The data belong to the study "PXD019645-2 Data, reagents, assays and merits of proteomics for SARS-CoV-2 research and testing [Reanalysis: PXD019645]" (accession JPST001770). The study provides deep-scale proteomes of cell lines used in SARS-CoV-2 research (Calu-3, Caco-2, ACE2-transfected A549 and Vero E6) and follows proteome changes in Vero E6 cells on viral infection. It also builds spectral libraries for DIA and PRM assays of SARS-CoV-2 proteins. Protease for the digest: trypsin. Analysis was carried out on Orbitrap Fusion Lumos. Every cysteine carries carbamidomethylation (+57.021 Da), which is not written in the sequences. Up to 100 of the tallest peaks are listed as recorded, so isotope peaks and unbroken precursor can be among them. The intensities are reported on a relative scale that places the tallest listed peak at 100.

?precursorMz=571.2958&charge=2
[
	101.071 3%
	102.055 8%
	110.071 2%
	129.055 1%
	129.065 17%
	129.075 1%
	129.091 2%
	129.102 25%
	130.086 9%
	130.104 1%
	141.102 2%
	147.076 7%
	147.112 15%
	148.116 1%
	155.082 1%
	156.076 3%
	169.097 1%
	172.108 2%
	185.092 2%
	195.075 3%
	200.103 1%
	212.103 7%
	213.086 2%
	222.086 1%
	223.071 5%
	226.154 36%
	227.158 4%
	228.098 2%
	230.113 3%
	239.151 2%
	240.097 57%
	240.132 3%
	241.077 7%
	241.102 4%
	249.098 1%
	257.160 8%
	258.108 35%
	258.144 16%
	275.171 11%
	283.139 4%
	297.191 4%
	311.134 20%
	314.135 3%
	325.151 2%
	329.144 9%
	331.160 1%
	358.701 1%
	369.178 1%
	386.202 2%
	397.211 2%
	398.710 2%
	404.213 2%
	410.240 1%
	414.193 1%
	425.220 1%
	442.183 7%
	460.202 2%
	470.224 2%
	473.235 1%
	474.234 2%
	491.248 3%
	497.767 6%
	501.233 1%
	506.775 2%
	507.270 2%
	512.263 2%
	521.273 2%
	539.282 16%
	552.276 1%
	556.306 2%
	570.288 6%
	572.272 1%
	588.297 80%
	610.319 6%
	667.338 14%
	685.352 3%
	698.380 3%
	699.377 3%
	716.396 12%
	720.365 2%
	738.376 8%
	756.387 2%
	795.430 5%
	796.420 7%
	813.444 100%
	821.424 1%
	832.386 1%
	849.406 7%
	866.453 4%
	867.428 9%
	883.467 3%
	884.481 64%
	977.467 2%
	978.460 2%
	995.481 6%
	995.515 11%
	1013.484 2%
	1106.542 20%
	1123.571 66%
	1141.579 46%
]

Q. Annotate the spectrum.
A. y1 +K 147.112, y2 +Q 275.171, y3 +E 404.213, y4 +S 491.248, y5 +P 588.297, y6 +K 716.396, y6++ 358.701, y7 +P 813.444, y8 +A 884.481, y9++ +Q 506.775, b2 +EQ 258.108, b3 +A 329.144, b7 738.376, b9 +EQ 995.481, y1-H2O 129.102, y1-NH3 130.086, y2-H2O 257.160, y2-NH3 258.144, y3-H2O 386.202, y4-H2O 473.235, y6-H2O 698.380, y7-H2O 795.430, y7-NH3 796.420, y7-NH3++ 398.710, y9-NH3 995.515, y9-H2O++ 497.767, b2-H2O 240.097, b3-H2O 311.134, b7-H2O 720.365, b8-H2O 849.406, b9-H2O 977.467, a1 102.055, a2 230.113, prec 1141.579, int AP-CO 141.102, int AP 169.097, int QA-CO 172.108, int PS 185.092, int QA 200.103, int PK 226.154, int APK 297.191, int PSE 314.135, int PKPS 410.240, int PKPSE 539.282, int PKPSEQ 667.338, imm(Q) 101.071, y1-H2O isotope 130.104, y1 isotope 148.116, int PK isotope 227.158, b2-H2O isotope 241.102

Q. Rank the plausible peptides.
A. EQAPKPSEQK (99%)